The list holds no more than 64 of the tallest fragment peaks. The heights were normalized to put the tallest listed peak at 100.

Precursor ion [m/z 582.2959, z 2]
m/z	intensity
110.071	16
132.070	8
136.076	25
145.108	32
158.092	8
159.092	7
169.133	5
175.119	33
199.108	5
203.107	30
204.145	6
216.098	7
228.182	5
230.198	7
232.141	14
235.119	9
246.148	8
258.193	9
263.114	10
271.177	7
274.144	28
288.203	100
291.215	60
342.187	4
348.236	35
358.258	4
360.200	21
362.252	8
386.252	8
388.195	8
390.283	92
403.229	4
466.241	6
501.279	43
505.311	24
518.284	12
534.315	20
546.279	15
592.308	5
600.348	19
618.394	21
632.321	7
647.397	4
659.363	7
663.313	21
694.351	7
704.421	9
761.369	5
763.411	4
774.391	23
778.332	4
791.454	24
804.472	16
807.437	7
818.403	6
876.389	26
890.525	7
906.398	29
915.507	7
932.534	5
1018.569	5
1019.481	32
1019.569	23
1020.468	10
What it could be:
#1 [iTRAQ4plex]-LGADMEDLR, almost certain
PTMs: an iTRAQ 4-plex tag on the N-terminus
Formula: C45[13C]3H82N13[15N]O17S
Explained intensity: 32%
Cleavages seen: 7 of 8
Source protein: Apolipoprotein E (Apoe, P08226)
Species: Mus musculus
Order not fixed by the main ion series: G2-A3
Ions assigned:
y1	175.12
y2	288.20
y3	403.23
y5	663.31
y8	906.40
b1	258.19
b3	386.25
b4	501.28
b5	632.32
b6	761.37
b7	876.39
y1-NH3	158.09
y2-NH3	271.18
a1	230.20
a3	358.26
whole tag	145.11

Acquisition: Sample from Mus musculus. The sample: material: sperm; itraq mix: Cmtm4 knockout and wild type. Cleavage enzyme: trypsin. Run on Q Exactive.